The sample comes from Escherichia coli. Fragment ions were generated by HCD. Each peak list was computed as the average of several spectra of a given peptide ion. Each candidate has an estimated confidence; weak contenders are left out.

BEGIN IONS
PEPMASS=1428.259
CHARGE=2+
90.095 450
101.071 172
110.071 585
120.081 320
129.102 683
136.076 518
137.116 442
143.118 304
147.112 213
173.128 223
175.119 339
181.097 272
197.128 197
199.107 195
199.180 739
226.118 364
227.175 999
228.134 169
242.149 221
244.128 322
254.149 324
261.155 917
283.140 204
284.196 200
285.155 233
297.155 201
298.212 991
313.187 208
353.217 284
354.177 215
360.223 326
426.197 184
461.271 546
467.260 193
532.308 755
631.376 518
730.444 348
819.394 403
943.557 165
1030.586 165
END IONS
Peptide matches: {"IIAVNSLDGALTNNEQTASGGVVVATVNK": "90%"}
Modifications: none; Calculated mass: 2854.5036 Da; Organism: Escherichia coli; Order not shown by the fragments: V4-A18, G20-V22
Explained peaks:
147.112,y1
261.155,y2
360.223,y3
461.271,y4
532.308,y5
631.376,y6
730.444,y7
943.557,y10
1030.586,y11
227.175,b2
298.212,b3
129.102,y1-H2O
244.128,y2-NH3
199.180,a2
242.149,GAL internal
284.196,IAV internal
285.155,AVN internal
313.187,GGVV internal
101.071,immonium Q